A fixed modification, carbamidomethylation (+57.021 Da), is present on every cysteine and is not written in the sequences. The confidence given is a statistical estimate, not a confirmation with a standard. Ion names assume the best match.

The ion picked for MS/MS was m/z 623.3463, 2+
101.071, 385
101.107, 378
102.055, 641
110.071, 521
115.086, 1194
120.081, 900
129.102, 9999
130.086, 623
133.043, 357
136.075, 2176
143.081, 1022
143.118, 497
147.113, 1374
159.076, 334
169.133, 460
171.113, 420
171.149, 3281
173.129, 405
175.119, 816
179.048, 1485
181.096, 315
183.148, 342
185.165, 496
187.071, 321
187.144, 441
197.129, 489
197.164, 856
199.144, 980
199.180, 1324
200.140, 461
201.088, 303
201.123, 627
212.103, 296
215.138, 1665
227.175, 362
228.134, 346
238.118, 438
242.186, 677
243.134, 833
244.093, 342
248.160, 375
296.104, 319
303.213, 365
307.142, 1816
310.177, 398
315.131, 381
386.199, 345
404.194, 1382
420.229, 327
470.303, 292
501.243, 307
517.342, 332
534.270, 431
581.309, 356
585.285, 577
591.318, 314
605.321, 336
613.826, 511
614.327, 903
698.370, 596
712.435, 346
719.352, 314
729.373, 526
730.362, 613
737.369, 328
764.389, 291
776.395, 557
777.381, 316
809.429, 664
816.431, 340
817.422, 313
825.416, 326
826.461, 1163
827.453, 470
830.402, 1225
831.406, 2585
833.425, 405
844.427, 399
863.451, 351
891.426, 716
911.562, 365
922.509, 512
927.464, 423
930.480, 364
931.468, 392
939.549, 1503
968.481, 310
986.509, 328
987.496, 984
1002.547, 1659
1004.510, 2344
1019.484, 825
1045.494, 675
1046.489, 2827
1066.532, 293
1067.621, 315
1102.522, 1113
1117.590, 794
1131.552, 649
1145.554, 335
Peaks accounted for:
1004.510  y(8)+
307.142  y(2)+
939.549  b(8)+
179.048  y(1)+
826.461  b(7)+
1117.590  y(9)+
891.426  y(7)+
242.186  b(2)+
809.429  b(7)-NH3+
102.055  imm. E
776.395  y(6)+
534.270  y(4)+
101.107  a(1)+
133.043  imm. C(cam)
420.229  y(3)+
Leading candidate: KILDELNIKC (almost certain)
Elemental formula: C54H96N14O17S | Calculated monoisotopic mass: 1244.6799 Da | Error: -1.5 ppm | Share of listed intensity explained: 18% | Bond coverage: 8 of 9 | Taxon: Bacteroides intestinalis | Precursor neutral mass: 1244.678 Da | Order not shown by the fragments: E5-L6

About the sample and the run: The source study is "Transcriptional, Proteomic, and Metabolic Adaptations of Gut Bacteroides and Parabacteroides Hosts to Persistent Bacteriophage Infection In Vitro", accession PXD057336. Protein digestion was performed with trypsin. Instrument: Orbitrap Exploris 480 (fragmentation by HCD).